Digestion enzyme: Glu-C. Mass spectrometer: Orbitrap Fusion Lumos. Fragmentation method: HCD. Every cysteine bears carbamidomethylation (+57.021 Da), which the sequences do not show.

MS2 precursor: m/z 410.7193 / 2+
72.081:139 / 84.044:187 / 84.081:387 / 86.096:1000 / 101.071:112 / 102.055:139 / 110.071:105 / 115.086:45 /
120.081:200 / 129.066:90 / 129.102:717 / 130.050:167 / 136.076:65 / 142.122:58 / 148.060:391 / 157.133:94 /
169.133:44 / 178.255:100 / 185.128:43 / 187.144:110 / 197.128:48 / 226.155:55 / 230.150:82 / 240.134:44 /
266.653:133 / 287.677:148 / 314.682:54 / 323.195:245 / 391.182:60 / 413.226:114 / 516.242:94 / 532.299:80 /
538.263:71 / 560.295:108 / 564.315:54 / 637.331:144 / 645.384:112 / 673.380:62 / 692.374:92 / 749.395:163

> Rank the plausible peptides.
AGQRFLE (prob. 99%)

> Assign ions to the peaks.
148.060	y1
564.315	y4
692.374	y5
749.395	y6
129.066	b2
413.226	b4
560.295	b5
673.380	b6
130.050	y1-H2O
101.071	a2
532.299	a5
645.384	a6
84.044	E-H2O immonium
86.096	L/I immonium
102.055	E immonium
120.081	F immonium

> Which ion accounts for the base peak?
At m/z 86.096: L/I immonium, corresponding to the immonium ion of leucine or isoleucine.

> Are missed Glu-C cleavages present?
None were missed.

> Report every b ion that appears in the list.
b2, b4, b5 and b6.